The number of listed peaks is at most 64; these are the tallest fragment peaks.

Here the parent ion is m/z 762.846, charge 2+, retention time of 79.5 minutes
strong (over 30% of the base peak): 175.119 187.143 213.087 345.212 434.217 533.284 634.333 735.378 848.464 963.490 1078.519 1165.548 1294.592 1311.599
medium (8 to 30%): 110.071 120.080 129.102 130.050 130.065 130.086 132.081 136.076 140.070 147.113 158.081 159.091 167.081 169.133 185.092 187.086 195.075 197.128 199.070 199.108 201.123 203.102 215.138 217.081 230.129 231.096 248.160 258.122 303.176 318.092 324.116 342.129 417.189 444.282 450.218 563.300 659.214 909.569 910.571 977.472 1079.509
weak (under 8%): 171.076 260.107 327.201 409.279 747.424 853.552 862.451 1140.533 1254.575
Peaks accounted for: [(175.119, "y_1"), (303.176, "y_2"), (434.217, "y_3"), (533.284, "y_4"), (634.333, "y_5"), (735.378, "y_6"), (848.464, "y_7"), (963.490, "y_8"), (1078.519, "y_9"), (1165.548, "y_10"), (1294.592, "y_11"), (231.096, "b_2"), (417.189, "y_3-NH3"), (213.087, "b_2-H2O"), (342.129, "b_3-H2O"), (659.214, "b_6-H2O"), (203.102, "a_2"), (187.143, "internal-LT-CO"), (197.128, "internal-LT-H2O"), (199.070, "internal-ES-H2O"), (201.123, "internal-TV"), (215.138, "internal-LT"), (217.081, "internal-ES"), (260.107, "internal-MQ"), (318.092, "internal-SDD")]
Putative peptide: ETESDDLTTVMQR
Match confidence: 99%
Mods: none
Chemical formula: C60H101N17O27S
Theoretical neutral mass: 1523.6774 Da
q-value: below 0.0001
Stretches of unproven order: E1-T2

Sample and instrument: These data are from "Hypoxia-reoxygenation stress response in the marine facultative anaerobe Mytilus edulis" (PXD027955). The sample was sourced from Mytilus edulis. Experimental condition: material: digestive gland mitochondria; extract: phosphoprotein enrichment; treatment: hypoxia-reoxygenation (10 min anoxia, 15 min reoxygenation). Proteolysis: trypsin. Data were collected on Q Exactive.